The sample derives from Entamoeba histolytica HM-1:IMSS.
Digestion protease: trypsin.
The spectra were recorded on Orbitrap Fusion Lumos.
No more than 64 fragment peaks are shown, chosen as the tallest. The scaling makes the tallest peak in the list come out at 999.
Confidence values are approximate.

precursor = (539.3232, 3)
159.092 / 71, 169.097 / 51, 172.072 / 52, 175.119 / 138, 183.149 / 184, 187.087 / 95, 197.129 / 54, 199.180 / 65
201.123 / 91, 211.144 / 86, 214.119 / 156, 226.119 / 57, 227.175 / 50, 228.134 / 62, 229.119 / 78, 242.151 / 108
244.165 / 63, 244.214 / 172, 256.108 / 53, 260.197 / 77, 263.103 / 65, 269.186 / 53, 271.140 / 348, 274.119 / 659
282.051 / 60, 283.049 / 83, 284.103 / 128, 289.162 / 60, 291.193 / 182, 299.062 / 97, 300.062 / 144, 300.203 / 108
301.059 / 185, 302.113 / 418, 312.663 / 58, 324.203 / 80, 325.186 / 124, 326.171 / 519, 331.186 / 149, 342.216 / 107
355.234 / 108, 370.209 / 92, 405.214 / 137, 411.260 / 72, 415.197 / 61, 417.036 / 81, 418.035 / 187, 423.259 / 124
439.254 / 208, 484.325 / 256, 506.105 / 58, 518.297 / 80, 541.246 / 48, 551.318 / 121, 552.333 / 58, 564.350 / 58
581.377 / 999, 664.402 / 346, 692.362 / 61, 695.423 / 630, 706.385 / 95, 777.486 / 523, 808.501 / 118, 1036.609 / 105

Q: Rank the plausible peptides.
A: VNGVPLDLINPPVLR
How sure: 99%

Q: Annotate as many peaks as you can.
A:
y1 175.119
b2 214.119
b3 271.140
y5++ 291.193
internal INP 325.186
internal PLD 326.171
a4 342.216
b4 370.209
internal PLDL 439.254
y4 484.325
y5-NH3 564.350
y5 581.377
y12-H2O++ 664.402
y6 695.423
y7 808.501
y9 1036.609

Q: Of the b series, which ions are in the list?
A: b2, b3 and b4.